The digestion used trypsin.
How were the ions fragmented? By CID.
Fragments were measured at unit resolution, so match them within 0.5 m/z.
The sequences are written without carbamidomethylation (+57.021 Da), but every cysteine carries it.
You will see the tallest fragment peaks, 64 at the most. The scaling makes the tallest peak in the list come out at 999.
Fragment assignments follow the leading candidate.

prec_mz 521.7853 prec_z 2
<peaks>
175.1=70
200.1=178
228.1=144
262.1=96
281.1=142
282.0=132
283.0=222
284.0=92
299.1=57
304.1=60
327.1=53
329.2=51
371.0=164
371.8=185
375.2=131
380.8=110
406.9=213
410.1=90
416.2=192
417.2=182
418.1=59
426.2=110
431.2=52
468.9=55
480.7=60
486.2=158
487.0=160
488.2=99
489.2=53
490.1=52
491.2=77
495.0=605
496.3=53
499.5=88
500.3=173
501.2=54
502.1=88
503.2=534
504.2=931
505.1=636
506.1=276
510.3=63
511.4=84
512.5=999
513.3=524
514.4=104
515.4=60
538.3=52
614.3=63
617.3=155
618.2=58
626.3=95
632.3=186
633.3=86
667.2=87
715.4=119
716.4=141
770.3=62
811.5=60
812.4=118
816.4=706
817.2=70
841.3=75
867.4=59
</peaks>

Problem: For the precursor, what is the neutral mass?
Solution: Computed: 1041.556 Da. Method: (m/z − 1.00728) × 2.

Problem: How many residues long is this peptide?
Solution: 11 amino acid residues.

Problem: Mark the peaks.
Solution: 175.1 = y1, 228.1 = a3, 299.1 = a4, 327.1 = b4, 426.2 = b5, 512.5 = p-H2O 2+, 617.3 = y6, 618.2 = y6 13C, 626.3 = b7, 716.4 = y7, 770.3 = y8-NH3, 811.5 = b9, 841.3 = y9-NH3

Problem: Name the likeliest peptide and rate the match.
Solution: {"ALAAVEAGQGR": "very strong"}

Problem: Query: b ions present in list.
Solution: b4, b5, b7 and b9.